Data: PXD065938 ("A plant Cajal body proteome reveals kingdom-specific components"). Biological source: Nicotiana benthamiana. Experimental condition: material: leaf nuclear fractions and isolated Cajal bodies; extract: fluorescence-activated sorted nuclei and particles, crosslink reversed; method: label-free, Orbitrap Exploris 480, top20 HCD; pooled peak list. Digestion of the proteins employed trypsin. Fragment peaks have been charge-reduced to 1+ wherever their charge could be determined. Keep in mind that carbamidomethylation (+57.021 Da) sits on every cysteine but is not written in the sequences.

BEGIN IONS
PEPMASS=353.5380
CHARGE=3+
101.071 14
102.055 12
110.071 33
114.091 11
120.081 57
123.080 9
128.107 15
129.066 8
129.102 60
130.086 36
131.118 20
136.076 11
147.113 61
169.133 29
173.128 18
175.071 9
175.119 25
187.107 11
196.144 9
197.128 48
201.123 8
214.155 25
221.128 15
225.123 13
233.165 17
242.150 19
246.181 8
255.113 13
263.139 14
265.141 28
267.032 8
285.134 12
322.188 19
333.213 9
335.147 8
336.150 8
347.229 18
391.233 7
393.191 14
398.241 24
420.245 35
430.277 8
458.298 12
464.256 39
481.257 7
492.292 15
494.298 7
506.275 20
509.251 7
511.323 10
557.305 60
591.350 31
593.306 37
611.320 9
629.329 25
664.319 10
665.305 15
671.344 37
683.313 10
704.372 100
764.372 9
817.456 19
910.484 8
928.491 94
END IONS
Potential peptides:
* IQIFHSSVK (0.99)
PTMs: none
Theoretical neutral mass: 1057.5920 Da
Precursor mass error: +0.1 ppm
Share of listed intensity explained: 51%
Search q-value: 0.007
Neutral mass: 1057.592 Da
Interpreted peaks: 704.37 -> y6+ | 928.49 -> y8-NH3+ | 147.11 -> y1+ | 557.31 -> y5+ | 129.10 -> y1-H2O+ | 120.08 -> imm F | 464.26 -> y8-H2O++ | 130.09 -> y1-NH3+ | 420.25 -> y4+ | 110.07 -> imm H | 214.16 -> a2+ | 242.15 -> b2+ | 817.46 -> y7+ | 101.07 -> imm Q | 225.12 -> b2-NH3+ | 285.13 -> internal-FH | 187.11 -> internal-SV | 333.21 -> y3+ | 175.07 -> internal-SS | 246.18 -> y2+